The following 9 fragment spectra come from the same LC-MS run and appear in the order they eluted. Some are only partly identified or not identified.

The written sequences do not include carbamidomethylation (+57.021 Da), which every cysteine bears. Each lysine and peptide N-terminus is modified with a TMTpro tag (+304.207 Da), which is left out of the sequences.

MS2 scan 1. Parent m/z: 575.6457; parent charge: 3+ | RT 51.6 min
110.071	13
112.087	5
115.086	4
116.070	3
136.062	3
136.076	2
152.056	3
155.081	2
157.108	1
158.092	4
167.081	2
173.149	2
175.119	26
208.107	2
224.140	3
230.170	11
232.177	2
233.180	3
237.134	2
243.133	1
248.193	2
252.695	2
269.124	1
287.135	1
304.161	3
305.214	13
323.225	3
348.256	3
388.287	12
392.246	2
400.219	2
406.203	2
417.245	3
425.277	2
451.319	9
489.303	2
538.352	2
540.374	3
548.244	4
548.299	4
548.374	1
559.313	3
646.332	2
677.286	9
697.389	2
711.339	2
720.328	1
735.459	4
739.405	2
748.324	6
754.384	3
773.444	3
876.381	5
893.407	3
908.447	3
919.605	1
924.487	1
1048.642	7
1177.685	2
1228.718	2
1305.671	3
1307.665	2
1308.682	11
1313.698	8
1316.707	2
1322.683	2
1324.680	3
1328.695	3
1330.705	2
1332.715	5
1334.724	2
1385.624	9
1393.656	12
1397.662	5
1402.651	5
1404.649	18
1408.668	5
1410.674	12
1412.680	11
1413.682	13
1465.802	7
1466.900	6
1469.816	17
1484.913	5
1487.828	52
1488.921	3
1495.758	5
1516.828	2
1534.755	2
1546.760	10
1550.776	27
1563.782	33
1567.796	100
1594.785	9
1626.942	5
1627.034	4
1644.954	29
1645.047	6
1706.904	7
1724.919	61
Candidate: Y[Phospho]EAQKLER
Posterior probability: 90%
Peaks accounted for: 1724.919 parent | 175.119 y1 | 305.214 intact tag | 1308.682 b5 | 677.286 b2 | 1048.642 y6 | 748.324 b3 | 876.381 b4 | 112.087 imm R-NH3 | 548.244 b1 | 158.092 y1-NH3 | 417.245 y3 | 304.161 y2 | 489.303 y5++ | 425.277 y4++ | 136.076 imm Y | 1177.685 y7 | 400.219 y3-NH3 | 646.332 b5-NH3++ | 157.108 y1-H2O | 720.328 a3 | 287.135 y2-NH3

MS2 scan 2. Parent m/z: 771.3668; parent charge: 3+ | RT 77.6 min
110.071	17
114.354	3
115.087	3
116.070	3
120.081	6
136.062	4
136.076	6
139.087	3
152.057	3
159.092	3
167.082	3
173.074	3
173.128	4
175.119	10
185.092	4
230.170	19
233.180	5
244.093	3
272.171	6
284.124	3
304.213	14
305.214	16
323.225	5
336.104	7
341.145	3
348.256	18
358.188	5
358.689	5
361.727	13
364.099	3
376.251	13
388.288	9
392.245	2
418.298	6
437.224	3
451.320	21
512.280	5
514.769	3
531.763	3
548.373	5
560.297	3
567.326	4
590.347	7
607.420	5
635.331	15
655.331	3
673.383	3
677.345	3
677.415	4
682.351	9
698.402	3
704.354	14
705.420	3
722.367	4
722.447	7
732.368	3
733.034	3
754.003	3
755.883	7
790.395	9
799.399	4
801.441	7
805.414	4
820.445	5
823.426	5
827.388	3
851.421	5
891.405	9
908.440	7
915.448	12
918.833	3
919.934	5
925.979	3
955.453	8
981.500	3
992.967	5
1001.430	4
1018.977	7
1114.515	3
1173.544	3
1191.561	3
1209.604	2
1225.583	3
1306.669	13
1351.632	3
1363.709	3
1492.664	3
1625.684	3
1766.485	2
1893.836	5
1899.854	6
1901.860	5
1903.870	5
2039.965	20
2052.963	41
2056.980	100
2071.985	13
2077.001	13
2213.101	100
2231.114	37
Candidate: AGSDS[Phospho]FGPGEWDDRK
Posterior probability: 99%
Peaks accounted for: 451.320 y1 | 348.256 a1 | 305.214 intact tag | 635.331 b4 | 704.354 b5-H3PO4 | 304.213 y2++ | 361.727 y3++ | 1306.669 y8 | 376.251 b1 | 790.395 y11-H3PO4++ | 682.351 y9++ | 908.440 b7-H3PO4 | 755.883 y10++ | 722.447 y3 | 120.081 imm F | 512.280 y5++ | 919.934 y14-H3PO4++ | 820.445 y4-NH3 | 607.420 y2 | 851.421 b6-H3PO4 | 1191.561 b10-H3PO4 | 1492.664 b12-H3PO4 | 284.124 int PGE | 705.420 y3-NH3 | 159.092 imm W | 341.145 int GPGE

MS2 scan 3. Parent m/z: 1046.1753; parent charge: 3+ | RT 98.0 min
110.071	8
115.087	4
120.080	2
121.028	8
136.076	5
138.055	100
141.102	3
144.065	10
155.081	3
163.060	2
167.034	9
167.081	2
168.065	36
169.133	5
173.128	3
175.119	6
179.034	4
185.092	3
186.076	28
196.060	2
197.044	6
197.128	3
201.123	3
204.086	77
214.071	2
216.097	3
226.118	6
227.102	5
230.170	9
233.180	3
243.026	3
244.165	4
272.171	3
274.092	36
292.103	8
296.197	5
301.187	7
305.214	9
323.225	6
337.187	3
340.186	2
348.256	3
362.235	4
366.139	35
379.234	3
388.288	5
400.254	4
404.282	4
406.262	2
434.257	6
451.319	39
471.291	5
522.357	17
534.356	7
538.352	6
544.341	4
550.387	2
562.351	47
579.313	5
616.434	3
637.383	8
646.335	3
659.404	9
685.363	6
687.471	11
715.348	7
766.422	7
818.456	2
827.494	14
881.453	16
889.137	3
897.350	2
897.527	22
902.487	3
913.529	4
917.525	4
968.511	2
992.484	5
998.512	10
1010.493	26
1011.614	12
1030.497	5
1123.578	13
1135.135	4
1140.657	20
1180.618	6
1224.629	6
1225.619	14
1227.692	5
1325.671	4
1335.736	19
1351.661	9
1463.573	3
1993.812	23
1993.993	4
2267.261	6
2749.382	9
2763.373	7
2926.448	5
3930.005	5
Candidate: GSLPPAALESSDS[Phospho]TNTTIEDEDAK
Posterior probability: 40%
Alternatives: GSLPPAALESS[Phospho]DSTNTTIEDEDAK 40%; GSLPPAALESSDST[Phospho]NTTIEDEDAK 15%
Peaks accounted for under the best match: 562.351 b3 | 451.319 y1 | 1010.493 y6 | 1140.657 b9 | 522.357 y2 | 881.453 y5 | 827.494 b6 | 1123.578 y7 | 1011.614 b8 | 305.214 intact tag | 659.404 b4 | 637.383 y3 | 534.356 a3 | 766.422 y4 | 1224.629 y8 | 992.484 y6-H2O | 1227.692 b10 | 579.313 int PPAALE | 544.341 b3-H2O | 362.235 b1 | 1325.671 y9 | 379.234 int LPPA | 337.187 int PPAA

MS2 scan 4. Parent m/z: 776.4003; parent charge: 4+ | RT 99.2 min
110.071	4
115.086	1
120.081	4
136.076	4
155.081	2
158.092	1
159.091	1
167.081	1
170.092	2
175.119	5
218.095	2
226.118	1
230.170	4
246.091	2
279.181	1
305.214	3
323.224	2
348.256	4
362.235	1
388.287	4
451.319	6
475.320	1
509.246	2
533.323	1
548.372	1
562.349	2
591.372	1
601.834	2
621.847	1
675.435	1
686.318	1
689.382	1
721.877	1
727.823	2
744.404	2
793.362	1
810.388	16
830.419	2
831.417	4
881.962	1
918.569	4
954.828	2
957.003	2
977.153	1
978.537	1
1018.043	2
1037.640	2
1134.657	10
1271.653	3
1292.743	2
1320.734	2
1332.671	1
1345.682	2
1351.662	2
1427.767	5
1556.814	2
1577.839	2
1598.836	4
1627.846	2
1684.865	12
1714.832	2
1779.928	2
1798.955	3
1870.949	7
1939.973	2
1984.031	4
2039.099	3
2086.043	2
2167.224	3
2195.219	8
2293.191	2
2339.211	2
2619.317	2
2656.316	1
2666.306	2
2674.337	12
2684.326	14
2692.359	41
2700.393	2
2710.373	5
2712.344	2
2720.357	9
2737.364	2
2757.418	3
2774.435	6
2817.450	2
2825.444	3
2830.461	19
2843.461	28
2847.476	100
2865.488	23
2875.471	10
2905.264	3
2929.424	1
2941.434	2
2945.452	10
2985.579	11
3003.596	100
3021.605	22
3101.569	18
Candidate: GLSLSRFS[Phospho]WGAEGQKPGFGYGGR
Posterior probability: 98%
Peaks accounted for: 810.388 y8 | 1684.865 y14 | 1134.657 b8-H3PO4 | 2195.219 b15-H3PO4 | 1870.949 y15 | 1427.767 y11 | 175.119 y1 | 918.569 b6 | 120.081 imm F | 136.076 imm Y | 305.214 intact tag | 1939.973 y16-H3PO4 | 1320.734 b9-H3PO4 | 1577.839 b12-H3PO4 | 1627.846 y13 | 1556.814 y12 | 509.246 y5 | 562.349 b3 | 1714.832 b13-H2O | 2293.191 b15 | 881.962 b14-H3PO4++ | 793.362 y8-NH3 | 533.323 b7++ | 158.092 y1-NH3 | 621.847 y9++ | 675.435 b4 | 689.382 b10-H3PO4++ | 159.091 imm W | 362.235 b1 | 475.320 b2

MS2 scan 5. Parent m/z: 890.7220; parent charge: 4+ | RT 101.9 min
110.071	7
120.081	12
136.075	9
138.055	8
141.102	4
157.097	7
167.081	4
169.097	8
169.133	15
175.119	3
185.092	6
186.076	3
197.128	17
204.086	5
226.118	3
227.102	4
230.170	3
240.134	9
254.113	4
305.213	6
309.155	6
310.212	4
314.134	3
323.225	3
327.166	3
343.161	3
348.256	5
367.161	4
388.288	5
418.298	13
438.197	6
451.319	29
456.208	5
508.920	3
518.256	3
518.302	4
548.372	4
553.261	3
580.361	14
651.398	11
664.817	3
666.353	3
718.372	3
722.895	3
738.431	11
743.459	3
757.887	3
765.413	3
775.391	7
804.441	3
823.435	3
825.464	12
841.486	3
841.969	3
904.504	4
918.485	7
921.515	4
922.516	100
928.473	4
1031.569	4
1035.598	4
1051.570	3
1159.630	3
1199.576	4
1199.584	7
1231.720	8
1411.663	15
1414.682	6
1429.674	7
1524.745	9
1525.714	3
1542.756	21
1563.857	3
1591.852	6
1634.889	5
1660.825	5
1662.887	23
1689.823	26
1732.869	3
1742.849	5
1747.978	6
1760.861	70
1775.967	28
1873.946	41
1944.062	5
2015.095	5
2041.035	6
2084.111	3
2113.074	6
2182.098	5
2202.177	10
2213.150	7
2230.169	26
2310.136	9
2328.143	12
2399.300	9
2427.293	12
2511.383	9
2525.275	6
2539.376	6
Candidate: RRGSGS[Phospho]VDETLFALPAASEPVIPSSAEK
Posterior probability: 70%
Alternatives: RRGS[Phospho]GSVDETLFALPAASEPVIPSSAEK 25%
Peaks accounted for under the best match: 922.516 y6 | 1760.861 b13 | 1873.946 b14 | 451.319 y1 | 1775.967 b14-H3PO4 | 1689.823 b12 | 1662.887 b13-H3PO4 | 1542.756 b11 | 197.128 int PV | 169.133 int PV-CO | 1411.663 b10-H2O | 580.361 y2 | 2427.293 b21-H3PO4 | 120.081 imm F | 825.464 y5 | 651.398 y3 | 738.431 y4 | 1524.745 b11-H2O | 240.134 int PAA | 1231.720 y9 | 169.097 int PA | 1199.584 b8 | 157.097 int PS-CO | 1429.674 b10 | 2113.074 b17 | 1591.852 b12-H3PO4 | 305.213 intact tag | 2525.275 b21 | 185.092 int PS | 456.208 int PAASE | 1944.062 b16-H3PO4 | 1742.849 b13-H2O | 2015.095 b17-H3PO4 | 2182.098 b18-H2O | 904.504 y6-H2O | 1035.598 y7 | 167.081 int PS-H2O | 518.302 y7++ | 227.102 int EP | 141.102 int PA-CO | 310.212 int PVI | 928.473 b14-H2O++ | 1732.869 a13 | 664.817 b9++ | 314.134 int SEP | 1051.570 b18-H3PO4++ | 722.895 b11-H3PO4++ | 553.261 int PAASEP | 327.166 int PAAS | 743.459 b4-H2O | 343.161 int PSSA | 666.353 b10-H3PO4++

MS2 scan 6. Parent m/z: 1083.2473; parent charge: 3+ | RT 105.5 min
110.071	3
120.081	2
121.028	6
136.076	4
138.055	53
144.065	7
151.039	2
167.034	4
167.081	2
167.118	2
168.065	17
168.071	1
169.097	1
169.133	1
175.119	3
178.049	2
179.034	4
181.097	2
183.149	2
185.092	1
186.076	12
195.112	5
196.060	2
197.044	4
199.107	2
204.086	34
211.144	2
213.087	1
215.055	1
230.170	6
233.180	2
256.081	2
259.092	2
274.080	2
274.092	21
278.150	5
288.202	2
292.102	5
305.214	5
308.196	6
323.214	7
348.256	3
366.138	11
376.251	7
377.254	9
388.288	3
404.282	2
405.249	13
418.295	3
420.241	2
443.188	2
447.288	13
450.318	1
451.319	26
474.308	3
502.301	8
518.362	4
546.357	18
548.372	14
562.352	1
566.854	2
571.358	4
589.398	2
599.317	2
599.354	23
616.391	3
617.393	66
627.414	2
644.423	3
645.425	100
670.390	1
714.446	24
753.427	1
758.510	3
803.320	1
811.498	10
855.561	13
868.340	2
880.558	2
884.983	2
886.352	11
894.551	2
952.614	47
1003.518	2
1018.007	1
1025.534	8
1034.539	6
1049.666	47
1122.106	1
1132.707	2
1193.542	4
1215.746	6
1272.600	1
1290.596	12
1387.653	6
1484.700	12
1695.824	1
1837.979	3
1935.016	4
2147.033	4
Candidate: AAVAPPPPPLPGSSNSGSET[Phospho]PPPLPPK
Posterior probability: 80%
Alternatives: AAVAPPPPPLPGSSNS[Phospho]GSETPPPLPPK 5%
Peaks accounted for under the best match: 645.425 y3 | 617.393 b4 | 1049.666 y7 | 952.614 y6 | 451.319 y1 | 714.446 b5 | 599.354 int PPPPPL | 546.357 b3 | 548.372 y2 | 405.249 int PPPL | 447.288 b2 | 855.561 y5 | 811.498 b6 | 502.301 int PPPPL | 323.214 y3++ | 376.251 b1 | 1215.746 b10 | 308.196 int PPL | 305.214 intact tag | 195.112 int PP | 518.362 a3 | 1935.016 y17-H3PO4 | 348.256 a1 | 758.510 y4 | 183.149 int PL-CO | 1132.707 y8-H3PO4 | 589.398 a4 | 566.854 y8-H3PO4++ | 627.414 y3-H2O | 443.188 int PGSSN | 211.144 int PL | 167.118 int PP-CO | 169.097 int AP

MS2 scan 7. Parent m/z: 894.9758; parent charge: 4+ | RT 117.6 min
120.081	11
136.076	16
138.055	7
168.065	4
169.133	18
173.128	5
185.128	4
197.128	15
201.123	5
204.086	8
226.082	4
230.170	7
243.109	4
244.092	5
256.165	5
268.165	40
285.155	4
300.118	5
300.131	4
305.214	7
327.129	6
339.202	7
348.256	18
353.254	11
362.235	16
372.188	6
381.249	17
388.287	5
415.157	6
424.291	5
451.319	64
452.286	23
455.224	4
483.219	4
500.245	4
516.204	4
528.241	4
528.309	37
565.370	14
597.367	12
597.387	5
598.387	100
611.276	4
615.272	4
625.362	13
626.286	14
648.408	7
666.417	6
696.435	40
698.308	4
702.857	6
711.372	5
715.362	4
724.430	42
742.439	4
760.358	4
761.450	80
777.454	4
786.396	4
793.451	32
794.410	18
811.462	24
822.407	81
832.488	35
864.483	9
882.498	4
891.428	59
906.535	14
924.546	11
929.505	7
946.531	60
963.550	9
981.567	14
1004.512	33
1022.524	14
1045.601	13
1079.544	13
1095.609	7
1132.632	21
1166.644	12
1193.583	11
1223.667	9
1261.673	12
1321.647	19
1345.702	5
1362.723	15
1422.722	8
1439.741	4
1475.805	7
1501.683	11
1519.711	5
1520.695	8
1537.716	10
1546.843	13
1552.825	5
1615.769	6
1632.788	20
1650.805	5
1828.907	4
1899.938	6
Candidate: GPS[Phospho]PVSLGNQDTLPVAIALTESVNAYFK
Posterior probability: 99%
Peaks accounted for: 598.387 y2 | 822.407 b5 | 761.450 y3 | 451.319 y1 | 946.531 y5 | 891.428 b6-H2O | 724.430 b5-H3PO4 | 268.165 int PVA | 528.309 b3-H3PO4 | 832.488 y4 | 1004.512 b7-H2O | 811.462 b6-H3PO4 | 452.286 int PVAIA | 1132.632 y7 | 1632.788 b13-H2O | 1321.647 b10 | 794.410 a5 | 169.133 int PV-CO | 381.249 int LPVA | 136.076 imm Y | 362.235 b1 | 1362.723 y9 | 197.128 int PV | 565.370 int PVAIAL | 1022.524 b7 | 981.567 b8-H3PO4 | 626.286 b3 | 625.362 b4-H3PO4 | 1045.601 y6 | 1546.843 y11 | 1079.544 b8 | 1261.673 y8 | 120.081 imm F | 924.546 b7-H3PO4 | 1193.583 b9 | 1537.716 b12 | 1223.667 b10-H3PO4 | 1520.695 b12-NH3 | 1475.805 y10 | 305.214 intact tag | 1095.609 b9-H3PO4 | 929.505 y5-NH3 | 372.188 int SLGN | 1899.938 b16-H2O | 415.157 int GNQD | 244.092 int QD | 173.128 int SL-CO | 1345.702 y9-NH3 | 201.123 int SL | 1650.805 b13 | 1519.711 b12-H2O | 1552.825 b13-H3PO4 | 256.165 int AIA | 185.128 int AI | 1828.907 b15-H2O | 285.155 int LGN | 1439.741 b12-H3PO4 | 243.109 int NQ | 300.131 int GNQ

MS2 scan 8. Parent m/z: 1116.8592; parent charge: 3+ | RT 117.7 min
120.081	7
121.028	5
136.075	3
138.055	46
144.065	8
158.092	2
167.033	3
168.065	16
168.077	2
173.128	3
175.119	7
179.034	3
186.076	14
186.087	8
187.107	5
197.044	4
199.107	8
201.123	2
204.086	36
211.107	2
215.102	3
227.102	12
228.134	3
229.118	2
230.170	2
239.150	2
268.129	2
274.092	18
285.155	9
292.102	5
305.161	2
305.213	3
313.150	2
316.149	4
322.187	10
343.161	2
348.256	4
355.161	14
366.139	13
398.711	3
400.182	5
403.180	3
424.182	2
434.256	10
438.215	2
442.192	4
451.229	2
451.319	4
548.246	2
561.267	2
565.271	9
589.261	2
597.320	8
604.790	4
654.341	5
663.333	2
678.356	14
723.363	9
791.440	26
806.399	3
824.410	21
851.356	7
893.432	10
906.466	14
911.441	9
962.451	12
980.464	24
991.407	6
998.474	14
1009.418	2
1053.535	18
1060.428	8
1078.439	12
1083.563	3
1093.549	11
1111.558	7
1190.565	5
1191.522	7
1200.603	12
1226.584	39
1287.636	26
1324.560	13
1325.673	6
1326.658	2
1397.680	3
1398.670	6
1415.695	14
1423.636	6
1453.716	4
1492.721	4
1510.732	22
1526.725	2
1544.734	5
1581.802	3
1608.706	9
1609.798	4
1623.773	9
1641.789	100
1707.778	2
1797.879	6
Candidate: EYGS[Phospho]TSSIDVQGVPEQSFFDILNEFR
Posterior probability: 85%
Alternatives: EYGST[Phospho]SSIDVQGVPEQSFFDILNEFR 10%; EYGSTS[Phospho]SIDVQGVPEQSFFDILNEFR 5%
Peaks accounted for under the best match: 1641.789 y13 | 1226.584 b9-H3PO4 | 791.440 y6 | 1287.636 y10 | 1510.732 b12-H3PO4 | 824.410 b5-H3PO4 | 1053.535 y8 | 906.466 y7 | 998.474 b7-H3PO4 | 1415.695 y11 | 355.161 int PEQ | 678.356 y5 | 1324.560 b9 | 1200.603 y9 | 1078.439 b7-H2O | 227.102 int PE | 434.256 b1 | 322.187 y2 | 565.271 y4 | 723.363 b4-H3PO4 | 911.441 b6-H3PO4 | 285.155 int VQG | 1608.706 b12 | 1623.773 y13-H2O | 597.320 b2 | 199.107 int PE-CO | 186.087 int QG | 1191.522 b8-H2O | 120.081 imm F | 1111.558 b8-H3PO4 | 175.119 y1 | 1797.879 y15 | 1398.670 y11-NH3 | 991.407 b6-H2O | 1423.636 b10 | 187.107 int DV-CO | 1544.734 y12 | 400.182 int DVQG | 654.341 b3 | 442.192 int PEQS | 1609.798 b13-H3PO4 | 1453.716 b11-H3PO4 | 316.149 int SID | 228.134 int VQ | 215.102 int DV | 403.180 int SSID | 1397.680 y11-H2O | 173.128 int SI-CO | 305.213 intact tag | 136.075 imm Y | 548.246 y4-NH3 | 201.123 int SI | 451.229 y3 | 158.092 y1-NH3 | 343.161 int DVQ | 1526.725 y12-H2O | 305.161 y2-NH3 | 1707.778 b13 | 1009.418 b6 | 229.118 int ID | 589.261 int PEQSF

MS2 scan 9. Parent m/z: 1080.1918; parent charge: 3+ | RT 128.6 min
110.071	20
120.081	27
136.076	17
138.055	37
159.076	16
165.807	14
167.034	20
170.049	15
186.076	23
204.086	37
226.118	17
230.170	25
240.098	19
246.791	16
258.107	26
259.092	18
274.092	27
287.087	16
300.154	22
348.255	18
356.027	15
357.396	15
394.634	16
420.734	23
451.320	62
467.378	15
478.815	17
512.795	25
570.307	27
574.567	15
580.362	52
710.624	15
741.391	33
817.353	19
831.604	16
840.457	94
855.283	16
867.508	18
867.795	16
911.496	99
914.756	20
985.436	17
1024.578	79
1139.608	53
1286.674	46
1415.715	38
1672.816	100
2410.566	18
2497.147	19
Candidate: LCYVALDFEQEMATAASS[Phospho]SSLEK
Posterior probability: 45%
Alternatives: LCYVALDFEQEMATAAS[Phospho]SSSLEK 40%; LCYVALDFEQEMAT[Phospho]AASSSSLEK 5%
Peaks accounted for under the best match: 1672.816 b11 | 911.496 b5 | 840.457 b4 | 1024.578 b6 | 451.320 y1 | 1139.608 b7 | 580.362 y2 | 1286.674 b8 | 1415.715 b9 | 741.391 b3 | 120.081 imm F | 258.107 int EQ | 300.154 int ALD | 240.098 int EQ-H2O | 867.508 y5 | 136.076 imm Y | 159.076 int AS

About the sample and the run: Species sampled: Rattus norvegicus. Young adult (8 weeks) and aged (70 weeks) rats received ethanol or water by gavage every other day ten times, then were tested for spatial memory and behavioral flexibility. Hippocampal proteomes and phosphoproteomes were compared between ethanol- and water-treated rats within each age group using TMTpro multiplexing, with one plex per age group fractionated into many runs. The sample was digested using trypsin. Spectrometer: Q Exactive HF.